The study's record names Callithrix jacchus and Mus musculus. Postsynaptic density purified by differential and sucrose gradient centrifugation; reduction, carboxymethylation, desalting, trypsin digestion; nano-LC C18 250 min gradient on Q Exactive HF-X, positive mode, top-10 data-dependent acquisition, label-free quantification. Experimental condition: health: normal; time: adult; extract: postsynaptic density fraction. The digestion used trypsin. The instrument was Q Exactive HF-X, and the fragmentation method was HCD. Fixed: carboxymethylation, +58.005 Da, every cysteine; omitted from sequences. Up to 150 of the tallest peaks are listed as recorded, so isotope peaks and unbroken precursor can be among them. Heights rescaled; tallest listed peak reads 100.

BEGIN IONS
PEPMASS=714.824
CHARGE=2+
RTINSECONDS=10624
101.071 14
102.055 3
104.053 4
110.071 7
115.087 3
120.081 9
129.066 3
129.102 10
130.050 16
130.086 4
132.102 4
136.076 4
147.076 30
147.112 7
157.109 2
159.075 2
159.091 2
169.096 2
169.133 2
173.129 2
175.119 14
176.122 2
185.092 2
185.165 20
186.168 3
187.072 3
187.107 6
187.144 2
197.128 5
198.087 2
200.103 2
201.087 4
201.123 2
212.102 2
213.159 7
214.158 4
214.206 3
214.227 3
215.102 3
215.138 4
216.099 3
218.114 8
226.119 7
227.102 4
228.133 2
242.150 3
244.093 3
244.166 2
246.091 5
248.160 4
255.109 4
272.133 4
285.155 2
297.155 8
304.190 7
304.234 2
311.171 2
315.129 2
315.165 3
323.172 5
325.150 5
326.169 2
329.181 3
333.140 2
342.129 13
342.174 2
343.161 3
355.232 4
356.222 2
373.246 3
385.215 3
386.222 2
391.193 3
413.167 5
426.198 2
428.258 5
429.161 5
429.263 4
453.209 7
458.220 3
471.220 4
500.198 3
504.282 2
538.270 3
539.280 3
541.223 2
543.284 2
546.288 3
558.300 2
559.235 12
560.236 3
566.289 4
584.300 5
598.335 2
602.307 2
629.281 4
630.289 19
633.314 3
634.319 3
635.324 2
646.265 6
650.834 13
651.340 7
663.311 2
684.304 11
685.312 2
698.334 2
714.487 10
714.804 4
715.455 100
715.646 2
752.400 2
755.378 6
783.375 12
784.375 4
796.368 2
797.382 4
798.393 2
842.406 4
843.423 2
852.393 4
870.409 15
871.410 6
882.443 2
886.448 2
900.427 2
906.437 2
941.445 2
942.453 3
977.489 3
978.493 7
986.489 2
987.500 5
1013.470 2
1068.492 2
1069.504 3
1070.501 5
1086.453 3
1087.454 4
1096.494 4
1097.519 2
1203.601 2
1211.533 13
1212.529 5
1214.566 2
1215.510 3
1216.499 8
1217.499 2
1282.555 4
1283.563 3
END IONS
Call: DRWPEVSPEDAQ
Estimated probability: 99%
Explained intensity: 30%
Backbone bonds with an ion: 8 of 11
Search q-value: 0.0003
From protein: Microtubule associated protein 1A (MAP1A, F7HYN0)
Residues: 1422-1433
Organism: Callithrix jacchus
Residues whose order the peaks leave open: D1-R2, P4-E5, P8-E9
Annotated peaks: [(101.07, "imm Q"), (102.06, "imm E"), (129.07, "y1-H2O"), (130.05, "y1-NH3"), (147.08, "y1"), (159.09, "imm W"), (200.10, "y2-H2O"), (201.09, "y2-NH3"), (218.11, "y2"), (255.11, "b2-NH3"), (272.13, "b2"), (315.13, "y3-H2O"), (326.17, "PEV internal"), (333.14, "y3"), (342.13, "PED internal"), (413.17, "PEDA internal"), (429.16, "SPED internal"), (458.22, "b3"), (541.22, "y5-H2O"), (559.24, "y5"), (560.24, "y5 isotope"), (646.27, "y6"), (684.30, "b5"), (685.31, "b5 isotope"), (755.38, "a6"), (783.38, "b6"), (784.38, "b6 isotope"), (852.39, "b7-H2O"), (870.41, "b7"), (871.41, "b7 isotope"), (1096.49, "b9"), (1211.53, "b10"), (1212.53, "b10 isotope"), (1282.56, "b11"), (1283.56, "b11 isotope")]